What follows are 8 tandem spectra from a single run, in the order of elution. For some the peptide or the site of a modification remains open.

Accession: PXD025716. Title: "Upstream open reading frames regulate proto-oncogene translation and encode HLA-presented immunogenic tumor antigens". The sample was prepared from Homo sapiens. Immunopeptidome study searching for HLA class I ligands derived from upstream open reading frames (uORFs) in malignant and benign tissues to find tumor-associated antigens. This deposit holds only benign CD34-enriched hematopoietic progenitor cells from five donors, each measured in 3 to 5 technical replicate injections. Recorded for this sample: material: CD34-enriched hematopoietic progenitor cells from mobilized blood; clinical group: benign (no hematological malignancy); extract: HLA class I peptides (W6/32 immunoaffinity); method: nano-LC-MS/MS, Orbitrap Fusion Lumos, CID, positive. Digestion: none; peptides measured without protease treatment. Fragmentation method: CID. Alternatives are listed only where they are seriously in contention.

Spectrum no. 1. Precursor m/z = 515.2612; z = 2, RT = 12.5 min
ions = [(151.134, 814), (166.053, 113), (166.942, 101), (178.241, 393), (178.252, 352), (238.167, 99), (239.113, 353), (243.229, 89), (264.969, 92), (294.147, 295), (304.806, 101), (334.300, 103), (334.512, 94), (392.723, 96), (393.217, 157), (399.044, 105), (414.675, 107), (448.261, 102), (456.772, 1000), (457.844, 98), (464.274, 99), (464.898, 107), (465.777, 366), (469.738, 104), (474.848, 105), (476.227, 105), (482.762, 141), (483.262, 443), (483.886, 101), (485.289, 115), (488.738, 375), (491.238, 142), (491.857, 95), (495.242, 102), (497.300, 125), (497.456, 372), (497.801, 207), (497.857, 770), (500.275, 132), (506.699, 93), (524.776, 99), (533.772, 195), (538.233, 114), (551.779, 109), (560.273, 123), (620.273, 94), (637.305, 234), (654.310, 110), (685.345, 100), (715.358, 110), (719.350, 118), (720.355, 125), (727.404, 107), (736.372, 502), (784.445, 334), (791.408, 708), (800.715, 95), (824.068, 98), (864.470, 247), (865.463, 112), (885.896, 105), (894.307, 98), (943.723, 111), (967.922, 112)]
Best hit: THNNAVVKM(+15.99) - 0.99
Chemical formula: C42H72N14O14S
Calculated mass: 1028.5073 Da
Matched intensity: 27%
Backbone bonds with an ion: 5 of 8
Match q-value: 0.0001
Organism: Homo sapiens
Ions assigned: 166.053: y1+; 294.147: y2+; 393.217: y3+; 791.408: y7+; 239.113: b2+; 538.233: b5+; 637.305: b6+; 736.372: b7+; 864.470: b8+; 727.404: y7-CH4SO+; 620.273: b6-NH3+; 719.350: b7-NH3+; 483.262: parent-CH4SO++

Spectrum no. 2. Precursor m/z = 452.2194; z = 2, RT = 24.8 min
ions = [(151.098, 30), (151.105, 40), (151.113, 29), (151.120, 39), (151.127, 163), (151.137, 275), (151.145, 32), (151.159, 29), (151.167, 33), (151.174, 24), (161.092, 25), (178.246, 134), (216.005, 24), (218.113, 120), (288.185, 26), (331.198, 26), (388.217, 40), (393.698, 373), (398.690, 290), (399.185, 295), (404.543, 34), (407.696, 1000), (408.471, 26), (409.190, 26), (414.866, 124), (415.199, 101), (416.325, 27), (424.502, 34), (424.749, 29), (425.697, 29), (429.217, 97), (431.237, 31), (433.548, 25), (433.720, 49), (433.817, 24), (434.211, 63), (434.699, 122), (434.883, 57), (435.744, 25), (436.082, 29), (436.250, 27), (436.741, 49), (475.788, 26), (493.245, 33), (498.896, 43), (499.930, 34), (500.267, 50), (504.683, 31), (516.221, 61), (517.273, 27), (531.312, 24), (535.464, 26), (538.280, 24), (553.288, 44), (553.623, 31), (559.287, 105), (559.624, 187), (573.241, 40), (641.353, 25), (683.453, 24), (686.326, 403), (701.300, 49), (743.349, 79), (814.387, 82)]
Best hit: THNYGIGAA - 0.99
Chemical formula: C39H58N12O13
Calculated mass: 902.4246 Da
Matched intensity: 45%
Backbone bonds with an ion: 5 of 8
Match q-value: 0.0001
Organism: Homo sapiens
Ions assigned: 161.092: y2+; 218.113: y3+; 331.198: y4+; 388.217: y5+; 516.221: b4+; 573.241: b5+; 686.326: b6+; 743.349: b7+; 814.387: b8+; 407.696: b8++; 398.690: b8-H2O++; 399.185: b8-NH3++

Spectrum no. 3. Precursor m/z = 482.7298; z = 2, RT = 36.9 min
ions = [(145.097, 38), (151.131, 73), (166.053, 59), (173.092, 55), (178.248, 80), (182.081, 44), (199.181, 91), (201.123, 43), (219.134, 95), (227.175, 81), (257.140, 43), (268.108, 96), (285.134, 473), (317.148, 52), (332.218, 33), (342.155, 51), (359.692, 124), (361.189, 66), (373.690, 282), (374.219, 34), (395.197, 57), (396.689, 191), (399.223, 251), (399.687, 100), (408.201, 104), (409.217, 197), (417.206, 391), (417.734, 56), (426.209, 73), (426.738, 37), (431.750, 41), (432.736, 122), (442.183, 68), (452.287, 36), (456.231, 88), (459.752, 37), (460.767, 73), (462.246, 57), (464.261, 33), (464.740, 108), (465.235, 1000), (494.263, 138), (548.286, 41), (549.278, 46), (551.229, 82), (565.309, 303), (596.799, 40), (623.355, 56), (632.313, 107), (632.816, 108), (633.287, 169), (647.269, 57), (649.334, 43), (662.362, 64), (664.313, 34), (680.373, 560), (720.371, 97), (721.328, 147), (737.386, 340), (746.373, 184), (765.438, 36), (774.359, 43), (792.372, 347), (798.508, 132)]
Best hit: TAAGLM(+15.99)HTF - 0.90
Chemical formula: C42H65N11O13S
Calculated mass: 963.4484 Da
Matched intensity: 11%
Backbone bonds with an ion: 4 of 8
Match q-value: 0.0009
Ions assigned: 551.229: y4+; 664.313: y5+; 721.328: y6+; 792.372: y7+; 396.689: y7++; 173.092: b2+; 774.359: y7-H2O+; 145.097: a2+
Probable second peptide in the scan: ILSGVVTKM(+15.99), 2+, precursor 482.28. Ions: 166.053: y1+; 227.175: b2+; 395.197: y3+; 494.263: y4+; 737.386: y7+; 798.508: b8+

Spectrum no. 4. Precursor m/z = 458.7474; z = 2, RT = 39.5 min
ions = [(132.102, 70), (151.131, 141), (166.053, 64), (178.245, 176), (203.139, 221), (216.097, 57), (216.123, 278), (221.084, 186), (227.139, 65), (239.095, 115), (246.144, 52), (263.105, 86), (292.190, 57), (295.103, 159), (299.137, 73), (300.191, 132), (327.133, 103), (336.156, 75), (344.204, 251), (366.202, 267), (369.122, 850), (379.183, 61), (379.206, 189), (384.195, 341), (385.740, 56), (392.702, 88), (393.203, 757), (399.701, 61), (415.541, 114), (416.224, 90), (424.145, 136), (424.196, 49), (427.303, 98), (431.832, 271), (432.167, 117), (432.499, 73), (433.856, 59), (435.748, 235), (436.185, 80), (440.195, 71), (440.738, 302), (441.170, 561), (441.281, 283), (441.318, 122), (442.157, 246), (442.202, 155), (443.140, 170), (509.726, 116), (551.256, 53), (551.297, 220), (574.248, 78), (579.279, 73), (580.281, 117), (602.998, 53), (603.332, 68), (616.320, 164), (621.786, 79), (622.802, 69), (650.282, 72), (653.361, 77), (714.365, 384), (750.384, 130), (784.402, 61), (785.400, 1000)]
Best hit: GHVGTVYAL - 0.85
Chemical formula: C42H65N11O12
Calculated mass: 915.4814 Da
Matched intensity: 29%
Backbone bonds with an ion: 3 of 8
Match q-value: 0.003
Organism: Homo sapiens
Ions assigned: 132.102: y1+; 203.139: y2+; 366.202: y3+; 551.297: b6+; 714.365: b7+; 785.400: b8+; 393.203: b8++; 384.195: b8-H2O++

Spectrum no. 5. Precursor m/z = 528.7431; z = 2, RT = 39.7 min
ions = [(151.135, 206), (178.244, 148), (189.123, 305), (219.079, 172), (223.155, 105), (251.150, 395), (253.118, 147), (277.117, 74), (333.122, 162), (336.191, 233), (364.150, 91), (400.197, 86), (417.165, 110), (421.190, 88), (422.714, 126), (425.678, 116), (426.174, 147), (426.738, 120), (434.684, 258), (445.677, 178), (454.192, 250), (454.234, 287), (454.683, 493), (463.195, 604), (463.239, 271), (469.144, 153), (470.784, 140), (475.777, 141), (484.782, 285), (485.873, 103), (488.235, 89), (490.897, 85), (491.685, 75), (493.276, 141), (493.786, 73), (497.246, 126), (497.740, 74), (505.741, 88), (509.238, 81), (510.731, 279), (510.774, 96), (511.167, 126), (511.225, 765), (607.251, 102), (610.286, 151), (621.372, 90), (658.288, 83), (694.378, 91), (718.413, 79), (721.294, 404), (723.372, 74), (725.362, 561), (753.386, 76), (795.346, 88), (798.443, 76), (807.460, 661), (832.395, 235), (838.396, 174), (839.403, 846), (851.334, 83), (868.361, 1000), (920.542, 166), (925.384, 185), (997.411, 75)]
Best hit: TRM(+15.99)DSNFGL - 0.99
Chemical formula: C43H69N13O16S
Calculated mass: 1055.4706 Da
Matched intensity: 31%
Backbone bonds with an ion: 4 of 8
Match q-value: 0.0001
Organism: Homo sapiens
Ions assigned: 189.123: y2+; 336.191: y3+; 607.251: b5+; 721.294: b6+; 868.361: b7+; 434.684: b7++; 925.384: b8+; 463.195: b8++; 851.334: b7-NH3+; 425.678: b7-H2O++; 426.174: b7-NH3++; 454.192: b8-H2O++; 454.683: b8-NH3++
Probable second peptide in the scan: AM(+15.99)NPVEHPF, 2+, precursor 529.24. Ions: 219.079: b2+; 333.122: b3+; 400.197: y3+; 658.288: b6+; 725.362: y6+; 795.346: b7+; 839.403: y7+

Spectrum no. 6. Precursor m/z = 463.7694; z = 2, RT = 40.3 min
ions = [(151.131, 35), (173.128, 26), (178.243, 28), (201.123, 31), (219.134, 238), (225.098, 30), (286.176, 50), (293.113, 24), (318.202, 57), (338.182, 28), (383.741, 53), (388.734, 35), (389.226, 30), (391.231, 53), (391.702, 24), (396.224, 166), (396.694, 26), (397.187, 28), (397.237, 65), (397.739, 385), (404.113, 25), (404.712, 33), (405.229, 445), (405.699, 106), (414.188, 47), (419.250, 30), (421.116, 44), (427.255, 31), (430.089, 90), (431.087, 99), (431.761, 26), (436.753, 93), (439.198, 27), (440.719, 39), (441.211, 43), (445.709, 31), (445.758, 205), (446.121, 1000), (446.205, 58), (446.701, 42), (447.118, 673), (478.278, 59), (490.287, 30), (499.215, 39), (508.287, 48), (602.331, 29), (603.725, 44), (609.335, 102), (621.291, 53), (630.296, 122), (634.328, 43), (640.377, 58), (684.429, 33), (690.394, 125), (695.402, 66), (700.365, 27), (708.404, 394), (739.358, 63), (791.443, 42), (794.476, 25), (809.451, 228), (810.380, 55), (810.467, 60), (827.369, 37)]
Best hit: SHLVATVTV - 0.99
Chemical formula: C41H71N11O13
Calculated mass: 925.5233 Da
Matched intensity: 32%
Backbone bonds with an ion: 7 of 8
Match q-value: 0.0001
Organism: Homo sapiens
Ions assigned: 219.134: y2+; 318.202: y3+; 419.250: y4+; 490.287: y5+; 225.098: b2+; 338.182: b3+; 508.287: b5+; 609.335: b6+; 708.404: b7+; 809.451: b8+; 405.229: b8++; 201.123: y2-H2O+; 684.429: y7-H2O+; 690.394: b7-H2O+; 791.443: b8-H2O+; 396.224: b8-H2O++

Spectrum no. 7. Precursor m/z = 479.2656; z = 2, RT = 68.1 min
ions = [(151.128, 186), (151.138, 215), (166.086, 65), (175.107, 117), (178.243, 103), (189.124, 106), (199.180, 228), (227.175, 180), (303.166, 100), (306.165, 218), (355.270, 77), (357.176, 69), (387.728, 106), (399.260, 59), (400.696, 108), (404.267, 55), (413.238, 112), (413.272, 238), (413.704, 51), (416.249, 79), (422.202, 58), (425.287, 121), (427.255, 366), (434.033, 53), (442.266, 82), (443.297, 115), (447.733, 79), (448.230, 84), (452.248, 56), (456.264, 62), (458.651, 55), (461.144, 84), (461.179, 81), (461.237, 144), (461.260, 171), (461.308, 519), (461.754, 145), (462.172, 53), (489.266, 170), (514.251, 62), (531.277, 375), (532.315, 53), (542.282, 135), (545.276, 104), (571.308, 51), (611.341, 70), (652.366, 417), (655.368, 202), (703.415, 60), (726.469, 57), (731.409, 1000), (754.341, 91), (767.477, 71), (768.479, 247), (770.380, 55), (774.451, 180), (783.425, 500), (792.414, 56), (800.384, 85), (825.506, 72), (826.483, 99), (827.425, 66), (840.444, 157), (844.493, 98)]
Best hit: VLDVDLQGV - 0.99
Chemical formula: C42H72N10O15
Calculated mass: 956.5179 Da
Matched intensity: 24%
Backbone bonds with an ion: 5 of 8
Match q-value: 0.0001
Organism: Homo sapiens
Ions assigned: 175.107: y2+; 303.166: y3+; 416.249: y4+; 531.277: y5+; 427.255: b4+; 542.282: b5+; 655.368: b6+; 783.425: b7+; 840.444: b8+; 514.251: y5-NH3+; 399.260: a4+; 357.176: internal-DLQ

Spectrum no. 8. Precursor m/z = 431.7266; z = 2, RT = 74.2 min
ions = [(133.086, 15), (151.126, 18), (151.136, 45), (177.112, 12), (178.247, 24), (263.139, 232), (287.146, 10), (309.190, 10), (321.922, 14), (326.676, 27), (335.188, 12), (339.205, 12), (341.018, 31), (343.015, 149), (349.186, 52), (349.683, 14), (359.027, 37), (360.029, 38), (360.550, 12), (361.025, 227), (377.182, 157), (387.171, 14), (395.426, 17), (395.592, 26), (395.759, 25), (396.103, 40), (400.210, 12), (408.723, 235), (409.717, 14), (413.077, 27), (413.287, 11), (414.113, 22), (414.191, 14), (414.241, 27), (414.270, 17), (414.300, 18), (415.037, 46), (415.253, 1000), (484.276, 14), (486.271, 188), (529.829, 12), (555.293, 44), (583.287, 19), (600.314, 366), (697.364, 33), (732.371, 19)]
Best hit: PFGALNPF - 0.45; else FPLGANPF - 0.15
Ions assigned under the best match: 263.139: y2+; 377.182: y3+; 486.271: b5+; 600.314: b6+; 697.364: b7+; 583.287: b6-NH3+